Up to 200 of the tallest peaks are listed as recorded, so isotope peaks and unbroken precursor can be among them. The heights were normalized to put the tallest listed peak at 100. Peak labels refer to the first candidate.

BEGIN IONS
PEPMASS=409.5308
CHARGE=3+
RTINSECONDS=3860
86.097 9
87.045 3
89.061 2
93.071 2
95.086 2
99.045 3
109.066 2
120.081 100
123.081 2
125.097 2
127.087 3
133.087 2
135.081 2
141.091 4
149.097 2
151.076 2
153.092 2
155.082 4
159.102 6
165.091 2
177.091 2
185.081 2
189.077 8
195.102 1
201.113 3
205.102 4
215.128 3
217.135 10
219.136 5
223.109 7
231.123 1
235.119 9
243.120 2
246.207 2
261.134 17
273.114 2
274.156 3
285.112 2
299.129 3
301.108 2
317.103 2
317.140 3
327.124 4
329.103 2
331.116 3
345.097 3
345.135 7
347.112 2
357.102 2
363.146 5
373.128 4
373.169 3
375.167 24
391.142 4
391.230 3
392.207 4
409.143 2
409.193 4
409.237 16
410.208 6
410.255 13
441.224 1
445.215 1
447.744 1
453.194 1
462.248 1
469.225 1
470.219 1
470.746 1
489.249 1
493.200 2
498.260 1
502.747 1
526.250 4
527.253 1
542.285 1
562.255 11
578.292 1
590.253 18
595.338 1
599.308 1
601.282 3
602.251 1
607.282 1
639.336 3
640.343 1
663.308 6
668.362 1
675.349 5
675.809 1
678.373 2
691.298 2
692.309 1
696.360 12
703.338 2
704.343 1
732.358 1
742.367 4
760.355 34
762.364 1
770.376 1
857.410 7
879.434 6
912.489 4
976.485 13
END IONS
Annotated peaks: 223.109: y2 +FG | 235.119: b2 +PH | 453.194: b4 +M(+15.99)A | 590.253: b5 +H | 703.338: b6 +L | 760.355: b7 +G | 857.410: b8 +P | 502.747: b9^2 +F | 639.336: b6-CH4SO | 696.360: b7-CH4SO | 562.255: a5 | 127.087: int GP-CO | 155.082: int GP | 469.225: int M(+15.99)AHL | 493.200: int HM(+15.99)AH | 86.097: imm. L/I | 120.081: imm. F | 640.343: b6-CH4SO isotope | 704.343: b6 isotope
ID: PHM(+15.99)AHLGPFFG 99%
Chemical formula: C58H79N15O13S
Share of listed intensity explained: 43%
Cleavages seen: 7 of 10
Protein: Enamelin (ENAM, Q9NRM1)
Taxon: Homo sapiens
Order not fixed by the main ion series: P1-H2, M3-A4, F10-G11

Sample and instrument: Taxonomy: Homo sapiens. The sample: material: tooth enamel (archaeological remains). A protease was not used on the sample before the peptides were measured. Measurements were performed with Q Exactive as the instrument.